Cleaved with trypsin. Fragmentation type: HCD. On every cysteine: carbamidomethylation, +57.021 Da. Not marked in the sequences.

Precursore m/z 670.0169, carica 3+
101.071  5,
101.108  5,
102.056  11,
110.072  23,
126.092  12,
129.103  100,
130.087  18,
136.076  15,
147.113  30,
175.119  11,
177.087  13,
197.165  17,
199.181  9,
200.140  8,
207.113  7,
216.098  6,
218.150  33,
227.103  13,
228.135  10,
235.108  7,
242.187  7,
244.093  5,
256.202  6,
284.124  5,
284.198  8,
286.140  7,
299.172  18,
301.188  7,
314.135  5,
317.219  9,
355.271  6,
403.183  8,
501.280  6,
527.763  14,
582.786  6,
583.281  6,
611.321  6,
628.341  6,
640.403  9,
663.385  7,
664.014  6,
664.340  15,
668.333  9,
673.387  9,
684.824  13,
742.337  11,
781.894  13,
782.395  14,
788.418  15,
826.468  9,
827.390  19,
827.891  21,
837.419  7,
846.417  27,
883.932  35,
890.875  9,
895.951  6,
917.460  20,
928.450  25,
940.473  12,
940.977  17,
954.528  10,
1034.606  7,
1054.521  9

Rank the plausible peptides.
KIIK(ac)DGEQHEDLNEVAK - near certain, 98%

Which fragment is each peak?
imm Q	101.071
a1	101.108
imm E	102.056
imm H	110.072
imm K(ac)-NH3	126.092
y1-H2O	129.103
y1-NH3	130.087
y1	147.113
y2-H2O	200.140
int(NE-CO)	216.098
y2	218.150
int(LN)	228.135
b2	242.187
int(NE)	244.093
int(IK(ac)-CO)	256.202
int(IK(ac))	284.198
int(K(ac)D)	286.140
y3	317.219
b3	355.271
y9(2+)	527.763
y10-H2O(2+)	582.786
y10-NH3(2+)	583.281
b5	640.403
precursor-H2O(3+)	664.014
precursor-NH3(3+)	664.340
b11(2+)	668.333
y6	673.387
y12(2+)	684.824
y13(2+)	742.337
b13(2+)	781.894
b13(2+)+i	782.395
y7	788.418
b7	826.468
y14(2+)	827.390
y14(2+)+i	827.891
b14-H2O(2+)	837.419
b14(2+)	846.417
y15(2+)	883.932
b15(2+)	895.951
y8	917.460
y16(2+)	940.473
y16(2+)+i	940.977
b8	954.528
y9	1054.521

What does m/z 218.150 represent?
The signal at m/z 218.150 is annotated y2: the last 2 residues (AK), charge 1+.

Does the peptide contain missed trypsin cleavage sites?
Yes: after K1 (1 in all).

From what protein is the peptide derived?
Apoptosis-inducing factor 1, mitochondrial (AIFM1, O95831), residues 590 to 606.